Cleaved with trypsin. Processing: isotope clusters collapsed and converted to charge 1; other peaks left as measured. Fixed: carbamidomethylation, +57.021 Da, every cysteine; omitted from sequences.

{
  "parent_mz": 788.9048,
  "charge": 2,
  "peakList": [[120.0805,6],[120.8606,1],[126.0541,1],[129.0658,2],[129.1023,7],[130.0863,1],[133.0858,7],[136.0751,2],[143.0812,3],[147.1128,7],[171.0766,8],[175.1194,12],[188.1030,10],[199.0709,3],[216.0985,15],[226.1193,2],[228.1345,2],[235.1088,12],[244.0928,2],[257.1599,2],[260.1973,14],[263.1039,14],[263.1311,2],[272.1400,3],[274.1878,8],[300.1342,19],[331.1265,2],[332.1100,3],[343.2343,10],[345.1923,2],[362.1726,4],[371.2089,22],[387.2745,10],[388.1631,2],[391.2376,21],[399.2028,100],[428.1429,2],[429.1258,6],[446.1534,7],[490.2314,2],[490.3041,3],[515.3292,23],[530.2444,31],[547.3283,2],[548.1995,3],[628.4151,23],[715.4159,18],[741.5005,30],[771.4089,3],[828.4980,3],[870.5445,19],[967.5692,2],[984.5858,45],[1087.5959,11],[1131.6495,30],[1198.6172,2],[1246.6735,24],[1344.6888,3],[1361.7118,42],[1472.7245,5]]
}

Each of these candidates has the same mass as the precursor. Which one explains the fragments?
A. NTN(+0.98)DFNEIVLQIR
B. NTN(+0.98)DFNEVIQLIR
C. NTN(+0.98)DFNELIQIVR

Candidate C.

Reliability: 99%
Matched peaks:
| m/z | ion |
|---|---|
| 175.1194 | y1 |
| 274.1878 | y2 |
| 387.2745 | y3 |
| 515.3292 | y4 |
| 628.4151 | y5 |
| 741.5005 | y6 |
| 870.5445 | y7 |
| 984.5858 | y8 |
| 1131.6495 | y9 |
| 1246.6735 | y10 |
| 1361.7118 | y11 |
| 216.0985 | b2 |
| 331.1265 | b3 |
| 446.1534 | b4 |
| 257.1599 | y2-NH3 |
| 967.5692 | y8-NH3 |
| 1344.6888 | y11-NH3 |
| 199.0709 | b2-NH3 |
| 428.1429 | b4-H2O |
| 429.1258 | b4-NH3 |
| 188.1030 | a2 |
| 235.1088 | int. DF-CO |
| 244.0928 | int. NE |
| 263.1039 | int. DF |
| 332.1100 | int. TN(+0.98)D |
| 120.0805 | imm. F |